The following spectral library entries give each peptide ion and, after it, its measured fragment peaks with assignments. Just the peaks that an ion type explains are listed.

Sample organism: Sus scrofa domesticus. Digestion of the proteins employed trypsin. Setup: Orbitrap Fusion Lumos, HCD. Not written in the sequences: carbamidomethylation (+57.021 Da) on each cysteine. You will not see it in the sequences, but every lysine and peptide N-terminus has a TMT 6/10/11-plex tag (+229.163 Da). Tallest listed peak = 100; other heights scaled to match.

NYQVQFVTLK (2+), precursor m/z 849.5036
1009.53 -> 3 <b6>
981.54 -> 4 <a6>
862.46 -> 10 <b5>
734.40 -> 7 <b4>
635.34 -> 18 <b3>
607.34 -> 7 <a3>
590.41 -> 9 <y3>
507.28 -> 8 <b2>
490.25 -> 6 <b2-NH3>
489.36 -> 11 <y2>
479.28 -> 7 <a2>
376.28 -> 33 <y1>
344.21 -> 16 <b1>
316.22 -> 3 <a1>
230.17 -> 100 <intact tag>
136.08 -> 13 <Y immonium>
120.08 -> 9 <F immonium>
Confidence: 0.99

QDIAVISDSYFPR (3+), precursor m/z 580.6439
984.48 -> 12 <y8>
871.39 -> 34 <y7>
853.38 -> 4 <y7-H2O>
784.36 -> 15 <y6>
756.45 -> 33 <b5>
728.45 -> 6 <a5>
669.33 -> 38 <y5>
657.38 -> 100 <b4>
629.38 -> 9 <a4>
586.34 -> 51 <b3>
582.30 -> 8 <y4>
558.34 -> 6 <a3>
473.26 -> 71 <b2>
419.24 -> 8 <y3>
402.21 -> 7 <y3-NH3>
358.23 -> 9 <b1>
290.10 -> 4 <SDS internal>
272.17 -> 13 <y2>
272.09 -> 4 <SDS-H2O internal>
255.14 -> 24 <y2-NH3>
251.10 -> 3 <SY internal>
230.17 -> 16 <intact tag>
223.11 -> 4 <SY-CO internal>
203.07 -> 4 <SD internal>
175.12 -> 7 <y1>
171.11 -> 3 <AV internal>
158.09 -> 3 <y1-NH3>
136.08 -> 11 <Y immonium>
120.08 -> 4 <F immonium>
Confidence: 0.99

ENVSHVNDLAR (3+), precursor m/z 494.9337
911.47 -> 9 <y8>
824.44 -> 12 <y7>
796.41 -> 7 <b5>
768.42 -> 7 <a5>
687.38 -> 53 <y6>
670.35 -> 5 <y6-NH3>
659.35 -> 91 <b4>
641.34 -> 45 <b4-H2O>
631.36 -> 20 <a4>
588.31 -> 62 <y5>
572.32 -> 53 <b3>
571.28 -> 12 <y5-NH3>
562.78 -> 9 <b8^2>
544.33 -> 44 <a3>
473.26 -> 95 <b2>
466.20 -> 4 <HVND internal>
445.26 -> 13 <a2>
398.71 -> 11 <b5^2>
389.71 -> 10 <b5-H2O^2>
359.24 -> 52 <y3>
359.21 -> 26 <b1>
343.16 -> 13 <NDL internal>
342.21 -> 5 <y3-NH3>
331.22 -> 12 <a1>
329.14 -> 12 <VND internal>
246.16 -> 6 <y2>
237.13 -> 7 <HV internal>
230.17 -> 83 <intact tag>
230.08 -> 14 <ND internal>
229.13 -> 12 <y2-NH3>
225.10 -> 10 <SH internal>
209.14 -> 12 <HV-CO internal>
197.10 -> 6 <SH-CO internal>
175.12 -> 49 <y1>
158.09 -> 14 <y1-NH3>
110.07 -> 100 <H immonium>
Confidence: 0.99